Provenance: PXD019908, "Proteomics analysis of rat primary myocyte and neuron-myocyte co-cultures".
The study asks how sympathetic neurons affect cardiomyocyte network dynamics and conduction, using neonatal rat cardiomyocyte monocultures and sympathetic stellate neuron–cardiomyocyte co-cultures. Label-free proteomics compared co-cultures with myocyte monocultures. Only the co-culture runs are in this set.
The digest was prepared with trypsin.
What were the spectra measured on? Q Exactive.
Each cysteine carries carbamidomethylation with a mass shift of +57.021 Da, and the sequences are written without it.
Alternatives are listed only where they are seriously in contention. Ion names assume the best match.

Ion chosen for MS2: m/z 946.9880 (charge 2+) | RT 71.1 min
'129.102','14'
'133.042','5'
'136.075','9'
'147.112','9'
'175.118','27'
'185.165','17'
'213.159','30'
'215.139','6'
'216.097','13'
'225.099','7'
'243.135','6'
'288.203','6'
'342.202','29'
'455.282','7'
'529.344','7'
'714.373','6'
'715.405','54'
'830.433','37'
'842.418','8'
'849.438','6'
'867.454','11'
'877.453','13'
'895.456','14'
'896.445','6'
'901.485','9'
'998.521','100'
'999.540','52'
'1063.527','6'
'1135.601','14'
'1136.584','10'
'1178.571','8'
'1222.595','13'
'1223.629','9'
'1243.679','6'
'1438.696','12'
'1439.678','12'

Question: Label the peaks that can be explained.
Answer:
  175.118 y1 +R
  288.203 y2 +L
  529.344 y4 +QI
  715.405 y6 +GE
  830.433 y7 +N[Deamidated]
  901.485 y8 +A
  998.521 y9 +P
  1135.601 y10 +H
  1222.595 y11 +S
  1438.696 y13 +SE
  213.159 b2 +VL
  342.202 b3 +E
  455.282 b4 +L
  895.456 b8
  1063.527 b10 +PA
  1178.571 b11 +N[Deamidated]
  877.453 b8-H2O
  185.165 a2
  867.454 a8
  225.099 int SH

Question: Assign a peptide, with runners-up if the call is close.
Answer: VLELSESHPAN[Deamidated]GEQILR (secure)

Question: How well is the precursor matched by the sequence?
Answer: Error in ppm: -1.3 (calculated m/z 946.9893).

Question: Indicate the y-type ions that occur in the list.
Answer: y1, y2, y4, y6, y7, y8, y9, y10, y11 and y13.

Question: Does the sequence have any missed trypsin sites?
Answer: No site was missed.